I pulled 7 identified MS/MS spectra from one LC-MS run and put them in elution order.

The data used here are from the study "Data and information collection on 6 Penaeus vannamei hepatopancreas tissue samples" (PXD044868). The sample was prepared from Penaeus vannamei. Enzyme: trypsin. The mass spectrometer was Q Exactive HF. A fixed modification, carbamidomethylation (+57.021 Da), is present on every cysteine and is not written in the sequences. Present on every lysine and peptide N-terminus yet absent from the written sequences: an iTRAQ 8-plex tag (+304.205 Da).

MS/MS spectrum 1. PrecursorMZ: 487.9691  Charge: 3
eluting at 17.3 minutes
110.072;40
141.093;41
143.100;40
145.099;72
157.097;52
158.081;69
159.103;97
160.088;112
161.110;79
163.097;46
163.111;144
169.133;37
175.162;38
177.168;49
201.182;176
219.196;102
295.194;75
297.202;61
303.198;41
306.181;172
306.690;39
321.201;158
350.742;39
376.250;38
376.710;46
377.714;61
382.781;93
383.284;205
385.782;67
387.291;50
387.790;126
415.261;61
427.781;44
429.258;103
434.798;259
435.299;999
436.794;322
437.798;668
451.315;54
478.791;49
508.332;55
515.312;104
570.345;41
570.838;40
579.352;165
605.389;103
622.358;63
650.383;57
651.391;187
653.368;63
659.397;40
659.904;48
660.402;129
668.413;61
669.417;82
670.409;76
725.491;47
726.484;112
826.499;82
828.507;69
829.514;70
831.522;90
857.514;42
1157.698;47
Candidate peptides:
1) ARPVEPGK 90%
Fragment annotation:
110.072;40 (unassigned)
141.093;41 (unassigned)
143.100;40 (unassigned)
145.099;72 (unassigned)
157.097;52 (unassigned)
158.081;69 (unassigned)
159.103;97 (unassigned)
160.088;112 (unassigned)
161.110;79 (unassigned)
163.097;46 (unassigned)
163.111;144 (unassigned)
169.133;37 (unassigned)
175.162;38 (unassigned)
177.168;49 (unassigned)
201.182;176 (unassigned)
219.196;102 (unassigned)
295.194;75 (unassigned)
297.202;61 (unassigned)
303.198;41 (y3^2+)
306.181;172 (unassigned)
306.690;39 (b3-NH3^2+)
321.201;158 (unassigned)
350.742;39 (unassigned)
376.250;38 (b1)
376.710;46 (unassigned)
377.714;61 (unassigned)
382.781;93 (unassigned)
383.284;205 (unassigned)
385.782;67 (unassigned)
387.291;50 (unassigned)
387.790;126 (unassigned)
415.261;61 (unassigned)
427.781;44 (unassigned)
429.258;103 (b5^2+)
434.798;259 (unassigned)
435.299;999 (unassigned)
436.794;322 (unassigned)
437.798;668 (unassigned)
451.315;54 (y1)
478.791;49 (unassigned)
508.332;55 (y2)
515.312;104 (unassigned)
570.345;41 (unassigned)
570.838;40 (unassigned)
579.352;165 (unassigned)
605.389;103 (y3)
622.358;63 (unassigned)
650.383;57 (unassigned)
651.391;187 (unassigned)
653.368;63 (unassigned)
659.397;40 (unassigned)
659.904;48 (unassigned)
660.402;129 (unassigned)
668.413;61 (unassigned)
669.417;82 (unassigned)
670.409;76 (unassigned)
725.491;47 (unassigned)
726.484;112 (unassigned)
826.499;82 (unassigned)
828.507;69 (unassigned)
829.514;70 (a5)
831.522;90 (unassigned)
857.514;42 (b5)
1157.698;47 (unassigned)

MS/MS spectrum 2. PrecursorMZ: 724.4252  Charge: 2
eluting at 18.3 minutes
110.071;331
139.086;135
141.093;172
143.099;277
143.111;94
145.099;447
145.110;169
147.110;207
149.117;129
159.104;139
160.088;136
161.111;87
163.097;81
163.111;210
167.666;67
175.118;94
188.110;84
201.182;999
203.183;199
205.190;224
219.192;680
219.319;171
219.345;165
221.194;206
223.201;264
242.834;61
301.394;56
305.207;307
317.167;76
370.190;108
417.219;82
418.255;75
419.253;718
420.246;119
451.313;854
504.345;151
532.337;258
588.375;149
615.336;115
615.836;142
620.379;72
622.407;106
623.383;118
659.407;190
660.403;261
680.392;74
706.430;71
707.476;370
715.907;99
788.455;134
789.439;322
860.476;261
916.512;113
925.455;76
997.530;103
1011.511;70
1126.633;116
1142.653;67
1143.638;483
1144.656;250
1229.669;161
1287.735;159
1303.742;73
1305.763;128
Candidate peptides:
1) NIQEAHK 99%
Fragment annotation:
110.071;331 (imm. H)
139.086;135 (unassigned)
141.093;172 (unassigned)
143.099;277 (unassigned)
143.111;94 (unassigned)
145.099;447 (unassigned)
145.110;169 (unassigned)
147.110;207 (unassigned)
149.117;129 (unassigned)
159.104;139 (unassigned)
160.088;136 (unassigned)
161.111;87 (unassigned)
163.097;81 (unassigned)
163.111;210 (unassigned)
167.666;67 (unassigned)
175.118;94 (unassigned)
188.110;84 (unassigned)
201.182;999 (unassigned)
203.183;199 (unassigned)
205.190;224 (unassigned)
219.192;680 (unassigned)
219.319;171 (unassigned)
219.345;165 (unassigned)
221.194;206 (unassigned)
223.201;264 (unassigned)
242.834;61 (unassigned)
301.394;56 (unassigned)
305.207;307 (unassigned)
317.167;76 (unassigned)
370.190;108 (unassigned)
417.219;82 (unassigned)
418.255;75 (unassigned)
419.253;718 (b1)
420.246;119 (unassigned)
451.313;854 (y1)
504.345;151 (a2)
532.337;258 (b2)
588.375;149 (y2)
615.336;115 (unassigned)
615.836;142 (unassigned)
620.379;72 (unassigned)
622.407;106 (unassigned)
623.383;118 (unassigned)
659.407;190 (y3)
660.403;261 (b3)
680.392;74 (unassigned)
706.430;71 (unassigned)
707.476;370 (unassigned)
715.907;99 (precursor-NH3^2+)
788.455;134 (y4)
789.439;322 (b4)
860.476;261 (b5)
916.512;113 (y5)
925.455;76 (unassigned)
997.530;103 (b6)
1011.511;70 (unassigned)
1126.633;116 (unassigned)
1142.653;67 (unassigned)
1143.638;483 (unassigned)
1144.656;250 (unassigned)
1229.669;161 (unassigned)
1287.735;159 (unassigned)
1303.742;73 (unassigned)
1305.763;128 (unassigned)

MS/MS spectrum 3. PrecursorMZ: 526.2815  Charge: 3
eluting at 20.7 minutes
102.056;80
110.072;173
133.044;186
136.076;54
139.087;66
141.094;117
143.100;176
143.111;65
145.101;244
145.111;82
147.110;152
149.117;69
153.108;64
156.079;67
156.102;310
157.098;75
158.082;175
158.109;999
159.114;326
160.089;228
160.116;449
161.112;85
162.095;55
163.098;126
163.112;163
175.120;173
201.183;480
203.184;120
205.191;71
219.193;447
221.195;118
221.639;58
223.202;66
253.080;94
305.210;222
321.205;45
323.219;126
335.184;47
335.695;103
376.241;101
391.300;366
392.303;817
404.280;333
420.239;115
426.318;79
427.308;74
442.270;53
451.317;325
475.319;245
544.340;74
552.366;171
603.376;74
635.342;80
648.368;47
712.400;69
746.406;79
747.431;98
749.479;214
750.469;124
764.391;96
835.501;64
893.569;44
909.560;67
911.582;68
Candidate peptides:
1) VACETCTK 90%
Fragment annotation:
102.056;80 (imm. E)
110.072;173 (unassigned)
133.044;186 (imm. C(cam))
136.076;54 (unassigned)
139.087;66 (unassigned)
141.094;117 (unassigned)
143.100;176 (unassigned)
143.111;65 (unassigned)
145.101;244 (unassigned)
145.111;82 (unassigned)
147.110;152 (unassigned)
149.117;69 (unassigned)
153.108;64 (unassigned)
156.079;67 (unassigned)
156.102;310 (unassigned)
157.098;75 (unassigned)
158.082;175 (unassigned)
158.109;999 (unassigned)
159.114;326 (unassigned)
160.089;228 (unassigned)
160.116;449 (unassigned)
161.112;85 (unassigned)
162.095;55 (unassigned)
163.098;126 (unassigned)
163.112;163 (unassigned)
175.120;173 (unassigned)
201.183;480 (unassigned)
203.184;120 (unassigned)
205.191;71 (unassigned)
219.193;447 (unassigned)
221.195;118 (unassigned)
221.639;58 (unassigned)
223.202;66 (unassigned)
253.080;94 (unassigned)
305.210;222 (tag ion)
321.205;45 (unassigned)
323.219;126 (unassigned)
335.184;47 (unassigned)
335.695;103 (unassigned)
376.241;101 (unassigned)
391.300;366 (unassigned)
392.303;817 (unassigned)
404.280;333 (b1)
420.239;115 (unassigned)
426.318;79 (unassigned)
427.308;74 (unassigned)
442.270;53 (unassigned)
451.317;325 (y1)
475.319;245 (b2)
544.340;74 (unassigned)
552.366;171 (y2)
603.376;74 (unassigned)
635.342;80 (b3)
648.368;47 (unassigned)
712.400;69 (y3)
746.406;79 (unassigned)
747.431;98 (unassigned)
749.479;214 (unassigned)
750.469;124 (unassigned)
764.391;96 (b4)
835.501;64 (unassigned)
893.569;44 (unassigned)
909.560;67 (unassigned)
911.582;68 (unassigned)

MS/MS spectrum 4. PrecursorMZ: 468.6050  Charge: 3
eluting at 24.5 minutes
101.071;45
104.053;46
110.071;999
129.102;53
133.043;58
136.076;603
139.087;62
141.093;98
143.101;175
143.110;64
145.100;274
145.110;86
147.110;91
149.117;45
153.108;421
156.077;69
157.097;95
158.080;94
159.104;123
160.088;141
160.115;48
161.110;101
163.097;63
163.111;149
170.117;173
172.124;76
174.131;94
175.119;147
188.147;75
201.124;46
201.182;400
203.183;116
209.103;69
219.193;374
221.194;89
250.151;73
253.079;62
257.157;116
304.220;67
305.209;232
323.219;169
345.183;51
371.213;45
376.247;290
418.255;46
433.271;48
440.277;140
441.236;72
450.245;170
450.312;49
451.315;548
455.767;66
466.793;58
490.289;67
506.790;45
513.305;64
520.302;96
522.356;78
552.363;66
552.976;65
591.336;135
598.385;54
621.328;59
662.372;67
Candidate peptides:
1) GTGAAGSFK 90%
Fragment annotation:
101.071;45 (unassigned)
104.053;46 (unassigned)
110.071;999 (unassigned)
129.102;53 (unassigned)
133.043;58 (unassigned)
136.076;603 (unassigned)
139.087;62 (unassigned)
141.093;98 (unassigned)
143.101;175 (unassigned)
143.110;64 (unassigned)
145.100;274 (unassigned)
145.110;86 (unassigned)
147.110;91 (unassigned)
149.117;45 (unassigned)
153.108;421 (unassigned)
156.077;69 (unassigned)
157.097;95 (unassigned)
158.080;94 (unassigned)
159.104;123 (unassigned)
160.088;141 (unassigned)
160.115;48 (unassigned)
161.110;101 (unassigned)
163.097;63 (unassigned)
163.111;149 (unassigned)
170.117;173 (unassigned)
172.124;76 (unassigned)
174.131;94 (unassigned)
175.119;147 (unassigned)
188.147;75 (unassigned)
201.124;46 (unassigned)
201.182;400 (unassigned)
203.183;116 (unassigned)
209.103;69 (unassigned)
219.193;374 (unassigned)
221.194;89 (unassigned)
250.151;73 (unassigned)
253.079;62 (unassigned)
257.157;116 (unassigned)
304.220;67 (unassigned)
305.209;232 (tag ion)
323.219;169 (unassigned)
345.183;51 (unassigned)
371.213;45 (unassigned)
376.247;290 (unassigned)
418.255;46 (unassigned)
433.271;48 (unassigned)
440.277;140 (unassigned)
441.236;72 (unassigned)
450.245;170 (unassigned)
450.312;49 (unassigned)
451.315;548 (y1)
455.767;66 (unassigned)
466.793;58 (unassigned)
490.289;67 (unassigned)
506.790;45 (unassigned)
513.305;64 (unassigned)
520.302;96 (b3)
522.356;78 (unassigned)
552.363;66 (unassigned)
552.976;65 (unassigned)
591.336;135 (b4)
598.385;54 (y2)
621.328;59 (unassigned)
662.372;67 (b5)

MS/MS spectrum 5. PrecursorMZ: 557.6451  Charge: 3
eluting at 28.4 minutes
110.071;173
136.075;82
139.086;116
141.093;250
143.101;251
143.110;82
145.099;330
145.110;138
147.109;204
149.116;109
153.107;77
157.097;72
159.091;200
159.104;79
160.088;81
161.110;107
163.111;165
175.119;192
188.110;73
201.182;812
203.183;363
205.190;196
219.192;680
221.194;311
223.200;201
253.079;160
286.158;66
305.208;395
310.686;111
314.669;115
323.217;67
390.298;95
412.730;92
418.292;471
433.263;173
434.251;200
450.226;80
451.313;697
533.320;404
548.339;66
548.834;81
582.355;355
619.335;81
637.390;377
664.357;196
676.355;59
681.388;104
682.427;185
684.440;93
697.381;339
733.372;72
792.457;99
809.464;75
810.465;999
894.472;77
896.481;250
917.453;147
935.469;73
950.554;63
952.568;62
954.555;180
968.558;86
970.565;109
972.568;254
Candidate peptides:
1) QGEGGTTVWK 99%
Fragment annotation:
110.071;173 (unassigned)
136.075;82 (unassigned)
139.086;116 (unassigned)
141.093;250 (unassigned)
143.101;251 (unassigned)
143.110;82 (unassigned)
145.099;330 (unassigned)
145.110;138 (unassigned)
147.109;204 (unassigned)
149.116;109 (unassigned)
153.107;77 (unassigned)
157.097;72 (unassigned)
159.091;200 (imm. W)
159.104;79 (unassigned)
160.088;81 (unassigned)
161.110;107 (unassigned)
163.111;165 (unassigned)
175.119;192 (unassigned)
188.110;73 (unassigned)
201.182;812 (unassigned)
203.183;363 (unassigned)
205.190;196 (unassigned)
219.192;680 (unassigned)
221.194;311 (unassigned)
223.200;201 (unassigned)
253.079;160 (unassigned)
286.158;66 (unassigned)
305.208;395 (tag ion)
310.686;111 (y2-NH3^2+)
314.669;115 (unassigned)
323.217;67 (unassigned)
390.298;95 (unassigned)
412.730;92 (unassigned)
418.292;471 (unassigned)
433.263;173 (b1)
434.251;200 (unassigned)
450.226;80 (unassigned)
451.313;697 (y1)
533.320;404 (unassigned)
548.339;66 (unassigned)
548.834;81 (unassigned)
582.355;355 (unassigned)
619.335;81 (b3)
637.390;377 (y2)
664.357;196 (unassigned)
676.355;59 (b4)
681.388;104 (unassigned)
682.427;185 (unassigned)
684.440;93 (unassigned)
697.381;339 (unassigned)
733.372;72 (b5)
792.457;99 (unassigned)
809.464;75 (unassigned)
810.465;999 (unassigned)
894.472;77 (unassigned)
896.481;250 (unassigned)
917.453;147 (b7-H2O)
935.469;73 (b7)
950.554;63 (unassigned)
952.568;62 (unassigned)
954.555;180 (unassigned)
968.558;86 (unassigned)
970.565;109 (unassigned)
972.568;254 (unassigned)

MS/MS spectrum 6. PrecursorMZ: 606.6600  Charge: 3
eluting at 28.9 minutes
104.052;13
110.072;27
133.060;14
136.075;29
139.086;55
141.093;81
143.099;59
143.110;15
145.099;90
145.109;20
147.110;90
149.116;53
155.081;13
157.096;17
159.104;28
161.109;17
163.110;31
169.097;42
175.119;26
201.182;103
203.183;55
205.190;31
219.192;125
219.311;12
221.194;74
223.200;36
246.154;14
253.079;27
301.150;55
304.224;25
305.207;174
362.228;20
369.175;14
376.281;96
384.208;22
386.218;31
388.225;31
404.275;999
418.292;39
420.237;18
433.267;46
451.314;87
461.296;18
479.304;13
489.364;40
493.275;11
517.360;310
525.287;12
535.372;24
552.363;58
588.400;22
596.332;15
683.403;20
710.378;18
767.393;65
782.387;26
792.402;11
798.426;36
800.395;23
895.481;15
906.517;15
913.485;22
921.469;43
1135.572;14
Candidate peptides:
1) QYGGGPGVDMTK 90%
Fragment annotation:
104.052;13 (imm. M)
110.072;27 (unassigned)
133.060;14 (unassigned)
136.075;29 (imm. Y)
139.086;55 (unassigned)
141.093;81 (unassigned)
143.099;59 (unassigned)
143.110;15 (unassigned)
145.099;90 (unassigned)
145.109;20 (unassigned)
147.110;90 (unassigned)
149.116;53 (unassigned)
155.081;13 (unassigned)
157.096;17 (unassigned)
159.104;28 (unassigned)
161.109;17 (unassigned)
163.110;31 (unassigned)
169.097;42 (unassigned)
175.119;26 (unassigned)
201.182;103 (unassigned)
203.183;55 (unassigned)
205.190;31 (unassigned)
219.192;125 (unassigned)
219.311;12 (unassigned)
221.194;74 (unassigned)
223.200;36 (unassigned)
246.154;14 (unassigned)
253.079;27 (unassigned)
301.150;55 (unassigned)
304.224;25 (unassigned)
305.207;174 (unassigned)
362.228;20 (unassigned)
369.175;14 (unassigned)
376.281;96 (unassigned)
384.208;22 (unassigned)
386.218;31 (unassigned)
388.225;31 (unassigned)
404.275;999 (unassigned)
418.292;39 (unassigned)
420.237;18 (unassigned)
433.267;46 (b1)
451.314;87 (y1)
461.296;18 (unassigned)
479.304;13 (unassigned)
489.364;40 (unassigned)
493.275;11 (unassigned)
517.360;310 (unassigned)
525.287;12 (unassigned)
535.372;24 (unassigned)
552.363;58 (y2)
588.400;22 (unassigned)
596.332;15 (b2)
683.403;20 (y3)
710.378;18 (b4)
767.393;65 (b5)
782.387;26 (unassigned)
792.402;11 (unassigned)
798.426;36 (y4)
800.395;23 (unassigned)
895.481;15 (unassigned)
906.517;15 (unassigned)
913.485;22 (unassigned)
921.469;43 (b7)
1135.572;14 (b9)

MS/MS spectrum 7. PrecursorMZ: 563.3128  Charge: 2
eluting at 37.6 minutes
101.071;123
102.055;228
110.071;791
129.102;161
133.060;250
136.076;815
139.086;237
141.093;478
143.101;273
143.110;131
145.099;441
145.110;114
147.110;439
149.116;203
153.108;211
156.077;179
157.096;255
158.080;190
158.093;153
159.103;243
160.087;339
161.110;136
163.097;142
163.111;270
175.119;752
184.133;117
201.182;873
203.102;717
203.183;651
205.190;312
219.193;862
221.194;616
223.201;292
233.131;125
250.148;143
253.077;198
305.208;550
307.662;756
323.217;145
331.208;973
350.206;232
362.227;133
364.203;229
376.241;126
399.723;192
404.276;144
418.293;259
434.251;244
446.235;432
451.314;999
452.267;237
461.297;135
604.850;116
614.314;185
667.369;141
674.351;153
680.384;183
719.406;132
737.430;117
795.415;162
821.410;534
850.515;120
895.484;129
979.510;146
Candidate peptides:
1) FLDDGVR 90%
Fragment annotation:
101.071;123 (unassigned)
102.055;228 (unassigned)
110.071;791 (unassigned)
129.102;161 (unassigned)
133.060;250 (unassigned)
136.076;815 (unassigned)
139.086;237 (unassigned)
141.093;478 (unassigned)
143.101;273 (unassigned)
143.110;131 (unassigned)
145.099;441 (unassigned)
145.110;114 (unassigned)
147.110;439 (unassigned)
149.116;203 (unassigned)
153.108;211 (unassigned)
156.077;179 (unassigned)
157.096;255 (unassigned)
158.080;190 (unassigned)
158.093;153 (y1-NH3)
159.103;243 (unassigned)
160.087;339 (unassigned)
161.110;136 (unassigned)
163.097;142 (unassigned)
163.111;270 (unassigned)
175.119;752 (y1)
184.133;117 (unassigned)
201.182;873 (unassigned)
203.102;717 (unassigned)
203.183;651 (unassigned)
205.190;312 (unassigned)
219.193;862 (unassigned)
221.194;616 (unassigned)
223.201;292 (unassigned)
233.131;125 (unassigned)
250.148;143 (unassigned)
253.077;198 (unassigned)
305.208;550 (unassigned)
307.662;756 (unassigned)
323.217;145 (unassigned)
331.208;973 (y3)
350.206;232 (unassigned)
362.227;133 (unassigned)
364.203;229 (unassigned)
376.241;126 (unassigned)
399.723;192 (unassigned)
404.276;144 (unassigned)
418.293;259 (unassigned)
434.251;244 (unassigned)
446.235;432 (y4)
451.314;999 (unassigned)
452.267;237 (unassigned)
461.297;135 (unassigned)
604.850;116 (unassigned)
614.314;185 (unassigned)
667.369;141 (unassigned)
674.351;153 (y6)
680.384;183 (b3)
719.406;132 (unassigned)
737.430;117 (unassigned)
795.415;162 (b4)
821.410;534 (unassigned)
850.515;120 (unassigned)
895.484;129 (unassigned)
979.510;146 (unassigned)